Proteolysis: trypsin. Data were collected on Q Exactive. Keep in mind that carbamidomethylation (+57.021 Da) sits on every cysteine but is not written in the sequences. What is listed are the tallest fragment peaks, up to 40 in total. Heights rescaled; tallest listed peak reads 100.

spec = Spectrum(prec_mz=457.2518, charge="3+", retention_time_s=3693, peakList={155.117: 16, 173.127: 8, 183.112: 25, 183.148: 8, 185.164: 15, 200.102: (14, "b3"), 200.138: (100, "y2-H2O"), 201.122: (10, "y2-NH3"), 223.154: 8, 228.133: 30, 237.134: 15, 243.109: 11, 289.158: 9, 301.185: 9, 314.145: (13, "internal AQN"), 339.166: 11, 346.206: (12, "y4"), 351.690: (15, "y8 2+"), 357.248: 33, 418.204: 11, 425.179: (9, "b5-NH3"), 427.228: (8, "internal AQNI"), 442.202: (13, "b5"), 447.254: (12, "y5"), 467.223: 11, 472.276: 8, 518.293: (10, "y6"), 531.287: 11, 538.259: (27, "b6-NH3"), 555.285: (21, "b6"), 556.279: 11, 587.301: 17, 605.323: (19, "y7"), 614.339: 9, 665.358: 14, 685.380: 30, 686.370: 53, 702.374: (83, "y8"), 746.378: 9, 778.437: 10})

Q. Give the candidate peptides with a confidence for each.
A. GAAQNIIPSATGAAK - firm

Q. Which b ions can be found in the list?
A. b3, b5 and b6.

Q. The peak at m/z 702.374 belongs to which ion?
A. m/z 702.374 is due to y8, that is, the last 8 residues (PSATGAAK), charge 1+.